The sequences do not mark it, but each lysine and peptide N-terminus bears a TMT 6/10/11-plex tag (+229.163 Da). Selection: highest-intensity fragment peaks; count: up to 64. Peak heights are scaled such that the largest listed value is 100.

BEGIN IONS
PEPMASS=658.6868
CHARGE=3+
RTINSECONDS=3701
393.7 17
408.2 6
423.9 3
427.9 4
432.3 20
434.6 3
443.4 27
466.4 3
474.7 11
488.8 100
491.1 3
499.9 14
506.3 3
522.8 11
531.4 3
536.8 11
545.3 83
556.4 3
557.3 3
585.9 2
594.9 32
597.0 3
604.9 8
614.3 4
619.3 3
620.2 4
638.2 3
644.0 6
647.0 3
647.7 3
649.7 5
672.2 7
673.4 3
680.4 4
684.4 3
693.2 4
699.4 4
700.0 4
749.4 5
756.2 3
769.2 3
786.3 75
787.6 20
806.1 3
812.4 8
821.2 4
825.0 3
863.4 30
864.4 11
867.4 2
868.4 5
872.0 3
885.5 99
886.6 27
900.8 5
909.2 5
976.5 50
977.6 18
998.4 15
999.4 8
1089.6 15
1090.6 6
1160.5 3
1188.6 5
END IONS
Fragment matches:
- 672.2: y(6)
- 786.3: y(7)
- 393.7: y(7)++
- 885.5: y(8)
- 443.4: y(8)++
- 998.4: y(9)
- 499.9: y(9)++
- 556.4: y(10)++
- 506.3: b(2)
- 749.4: b(4)
- 863.4: b(5)
- 432.3: b(5)++
- 976.5: b(6)
- 488.8: b(6)++
- 1089.6: b(7)
- 545.3: b(7)++
- 1188.6: b(8)
- 594.9: b(8)++
- 872.0: b(13)++
- 867.4: y(8)-H2O
- 868.4: y(8)-NH3
- 673.4: y(6) M+1
- 864.4: b(5) M+1
- 886.6: y(8) M+1
- 977.6: b(6) M+1
- 999.4: y(9) M+1
- 1090.6: b(7) M+1
Sequence: YINENLIVNT[Dehydrated]DELGR
Conf.: moderate
Also possible: YINENLIVNTD[Dehydrated]ELGR, very weak
Protein: T-complex protein 1 subunit alpha (TCP1, P17987); Species: Homo sapiens; Observed mass: 1973.039 Da

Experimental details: Taxon: Homo sapiens. Sample details: material: nuclear lysate; extract: streptavidin enrichment of biotin-tagged chromatin proteins. Digested with trypsin. The instrument in this experiment was LTQ Orbitrap; ions were fragmented by CID. Fragment masses are of low resolution, good to about 0.5 m/z.